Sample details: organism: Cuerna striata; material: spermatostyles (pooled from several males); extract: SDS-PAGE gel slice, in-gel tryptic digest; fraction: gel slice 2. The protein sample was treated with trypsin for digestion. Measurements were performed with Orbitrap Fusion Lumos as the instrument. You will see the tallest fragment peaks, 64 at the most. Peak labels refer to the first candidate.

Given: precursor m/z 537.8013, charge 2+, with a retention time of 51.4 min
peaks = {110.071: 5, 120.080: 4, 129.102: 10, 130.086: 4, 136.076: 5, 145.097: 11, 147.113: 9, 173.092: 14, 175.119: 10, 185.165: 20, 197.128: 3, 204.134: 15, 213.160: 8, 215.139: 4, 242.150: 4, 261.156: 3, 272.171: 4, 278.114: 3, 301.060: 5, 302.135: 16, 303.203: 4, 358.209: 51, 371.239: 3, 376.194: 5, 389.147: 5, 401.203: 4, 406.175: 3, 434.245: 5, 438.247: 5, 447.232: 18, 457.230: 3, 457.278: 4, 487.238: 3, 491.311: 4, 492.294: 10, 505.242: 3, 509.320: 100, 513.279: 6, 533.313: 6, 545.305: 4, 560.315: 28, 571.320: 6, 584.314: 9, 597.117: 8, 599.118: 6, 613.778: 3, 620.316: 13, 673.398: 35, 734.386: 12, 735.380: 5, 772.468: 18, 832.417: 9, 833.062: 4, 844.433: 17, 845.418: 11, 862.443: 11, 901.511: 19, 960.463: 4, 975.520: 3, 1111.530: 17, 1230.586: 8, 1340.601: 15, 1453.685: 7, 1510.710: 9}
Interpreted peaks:
358.21 y4
185.17 a2
204.13 y2
734.39 y7
862.44 y8
845.42 y8-NH3
129.10 y1-H2O
147.11 y1
213.16 b2
571.32 y6
136.08 imm(Y)
457.28 y5
130.09 y1-NH3
261.16 y3
406.18 int. QYN
975.52 y9
505.24 int. QYNV
Rank 1: VLQYNVPGGK - 0.99
Chemical formula: C49H79N13O14; Calculated monoisotopic mass: 1073.5869 Da; Share of listed intensity explained: 26%; Backbone bonds with an ion: 9 of 9; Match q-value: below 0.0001; Protein match: Farnesyl pyrophosphate synthase (g.40789, A0A1B6GXY7); Precursor neutral mass: 1073.588 Da; Stretches of unproven order: none